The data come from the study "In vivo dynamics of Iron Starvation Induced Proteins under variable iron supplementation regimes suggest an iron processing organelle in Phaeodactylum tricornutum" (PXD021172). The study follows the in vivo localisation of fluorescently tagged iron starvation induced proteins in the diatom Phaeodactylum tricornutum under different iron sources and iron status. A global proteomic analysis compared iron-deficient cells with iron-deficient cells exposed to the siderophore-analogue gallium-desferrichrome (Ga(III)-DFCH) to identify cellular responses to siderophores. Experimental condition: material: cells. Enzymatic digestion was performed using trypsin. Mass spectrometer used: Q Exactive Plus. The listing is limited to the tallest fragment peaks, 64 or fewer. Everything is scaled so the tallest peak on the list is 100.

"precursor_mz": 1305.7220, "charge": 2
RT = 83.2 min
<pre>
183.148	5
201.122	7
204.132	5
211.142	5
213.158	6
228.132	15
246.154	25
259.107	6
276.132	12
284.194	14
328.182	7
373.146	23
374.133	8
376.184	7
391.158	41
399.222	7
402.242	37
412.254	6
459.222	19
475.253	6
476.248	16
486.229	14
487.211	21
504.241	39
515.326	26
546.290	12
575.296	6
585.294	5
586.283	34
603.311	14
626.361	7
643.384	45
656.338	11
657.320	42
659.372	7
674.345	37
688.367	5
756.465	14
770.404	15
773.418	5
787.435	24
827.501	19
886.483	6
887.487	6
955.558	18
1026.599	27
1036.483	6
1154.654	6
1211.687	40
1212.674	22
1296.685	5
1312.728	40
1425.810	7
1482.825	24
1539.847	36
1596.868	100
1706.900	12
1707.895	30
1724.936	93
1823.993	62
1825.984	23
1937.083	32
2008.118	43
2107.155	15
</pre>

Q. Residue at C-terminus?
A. Arginine, i.e. R.

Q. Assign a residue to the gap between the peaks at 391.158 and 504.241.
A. Peak-to-peak difference 113.083; matches leucine or isoleucine (L/I), residue mass 113.084.

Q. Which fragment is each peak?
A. 213.158 = internal IV, 228.132 = internal VQ, 246.154 = y2, 259.107 = b2-NH3, 276.132 = b2, 284.194 = internal IVA, 328.182 = internal DIV, 373.146 = b3-H2O, 374.133 = b3-NH3, 376.184 = internal FDI, 391.158 = b3, 399.222 = internal DIVA, 402.242 = y4, 412.254 = internal ALVQ, 475.253 = internal FDIV, 476.248 = a4, 486.229 = b4-H2O, 487.211 = b4-NH3, 504.241 = b4, 515.326 = y5, 585.294 = b5-H2O, 586.283 = b5-NH3, 603.311 = b5, 626.361 = y6-NH3, 643.384 = y6, 656.338 = b6-H2O, 657.320 = b6-NH3, 674.345 = b6, 756.465 = y7, 770.404 = b7-NH3, 787.435 = b7, 827.501 = y8, 955.558 = y9, 1026.599 = y10, 1154.654 = y11, 1312.728 = y13, 1425.810 = y14, 1482.825 = y15, 1539.847 = y16, 1596.868 = y17, 1706.900 = y18-H2O, 1707.895 = y18-NH3, 1724.936 = y18, 1823.993 = y19, 1937.083 = y20, 2008.118 = y21

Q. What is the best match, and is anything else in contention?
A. QFDIVALVQGGGLTGQAQAIQLGVAR (firm)

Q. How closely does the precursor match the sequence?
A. The error is +0.2 ppm, given a calculated m/z of 1305.7217.

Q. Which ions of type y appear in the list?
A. y2, y4, y5, y6, y7, y8, y9, y10, y11, y13, y14, y15, y16, y17, y18, y19, y20 and y21.

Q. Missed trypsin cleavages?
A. No.

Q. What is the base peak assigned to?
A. Identity of m/z 1596.868: y17 - the last 17 residues (GGGLTGQAQAIQLGVAR), charge 1+.